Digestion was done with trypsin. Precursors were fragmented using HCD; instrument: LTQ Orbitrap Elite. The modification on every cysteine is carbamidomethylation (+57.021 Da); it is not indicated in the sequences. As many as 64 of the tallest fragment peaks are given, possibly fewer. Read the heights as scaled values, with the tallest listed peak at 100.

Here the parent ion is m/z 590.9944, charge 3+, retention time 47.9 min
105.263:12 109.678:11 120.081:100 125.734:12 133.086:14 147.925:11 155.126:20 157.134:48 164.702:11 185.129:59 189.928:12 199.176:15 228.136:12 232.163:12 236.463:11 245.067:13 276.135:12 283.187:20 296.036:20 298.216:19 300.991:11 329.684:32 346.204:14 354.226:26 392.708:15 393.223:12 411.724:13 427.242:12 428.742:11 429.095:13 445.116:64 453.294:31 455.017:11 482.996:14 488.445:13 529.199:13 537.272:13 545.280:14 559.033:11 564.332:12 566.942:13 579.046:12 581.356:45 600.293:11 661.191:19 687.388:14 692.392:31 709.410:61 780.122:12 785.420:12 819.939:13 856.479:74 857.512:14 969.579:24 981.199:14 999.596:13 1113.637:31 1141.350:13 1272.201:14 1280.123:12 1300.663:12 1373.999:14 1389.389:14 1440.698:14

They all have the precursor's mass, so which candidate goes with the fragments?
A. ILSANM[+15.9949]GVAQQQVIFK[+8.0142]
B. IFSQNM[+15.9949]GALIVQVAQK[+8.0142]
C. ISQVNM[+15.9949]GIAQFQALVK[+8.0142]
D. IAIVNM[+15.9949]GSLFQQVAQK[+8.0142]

Candidate D. The counts of b and y ions that match are 2 for A, 5 for B, 1 for C and 12 for D.

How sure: confident
Fragment ions: 155.126 = y1, 283.187 = y2, 354.226 = y3, 453.294 = y4, 581.356 = y5, 709.410 = y6, 856.479 = y7, 428.742 = y7^2, 969.579 = y8, 1113.637 = y10, 185.129 = b2, 298.216 = b3, 564.332 = y5-17, 692.392 = y6-17, 785.420 = y14-17^2, 1300.663 = b12-18, 157.134 = a2, 228.136 = int(QV), 276.135 = int(FQ), 120.081 = immonium F